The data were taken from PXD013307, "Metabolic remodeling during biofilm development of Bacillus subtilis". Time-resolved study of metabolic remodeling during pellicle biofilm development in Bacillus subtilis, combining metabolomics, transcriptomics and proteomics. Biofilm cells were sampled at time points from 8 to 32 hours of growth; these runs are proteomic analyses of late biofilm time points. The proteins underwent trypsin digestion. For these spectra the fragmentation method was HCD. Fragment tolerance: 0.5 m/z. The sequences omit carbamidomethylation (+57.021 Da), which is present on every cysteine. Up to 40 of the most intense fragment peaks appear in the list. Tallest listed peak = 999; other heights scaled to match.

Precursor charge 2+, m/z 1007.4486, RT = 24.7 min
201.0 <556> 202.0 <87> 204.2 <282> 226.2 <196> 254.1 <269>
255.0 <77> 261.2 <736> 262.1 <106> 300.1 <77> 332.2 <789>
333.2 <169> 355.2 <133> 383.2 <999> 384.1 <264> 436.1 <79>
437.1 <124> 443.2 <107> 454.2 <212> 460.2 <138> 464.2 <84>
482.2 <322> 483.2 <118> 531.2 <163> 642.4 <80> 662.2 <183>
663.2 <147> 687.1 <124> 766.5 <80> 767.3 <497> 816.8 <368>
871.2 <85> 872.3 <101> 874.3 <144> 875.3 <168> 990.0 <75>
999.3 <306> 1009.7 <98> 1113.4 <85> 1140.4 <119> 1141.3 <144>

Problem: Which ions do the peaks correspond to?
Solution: y2+ (204.2), y3+ (261.2), y4+ (332.2), y5+ (460.2), y6+ (531.2), y7+ (662.2), y9+ (874.3), y16++ (687.1), y17++ (767.3), y18++ (816.8), b3+ (254.1), b4+ (383.2), b5+ (482.2), b6+ (642.4), b13+ (1140.4), y5-NH3+ (443.2), b5-H2O+ (464.2), a3+ (226.2), a4+ (355.2), a5+ (454.2), precursor-NH3++ (999.3), b4+ isotope (384.1), b5+ isotope (483.2)

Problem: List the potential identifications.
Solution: (pyro)-QAAEVCGGGGGGRPDMAQAGGK
Assignment confidence: 99%
Other candidates: n/a

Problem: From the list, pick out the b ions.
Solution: b3, b4, b5, b6 and b13.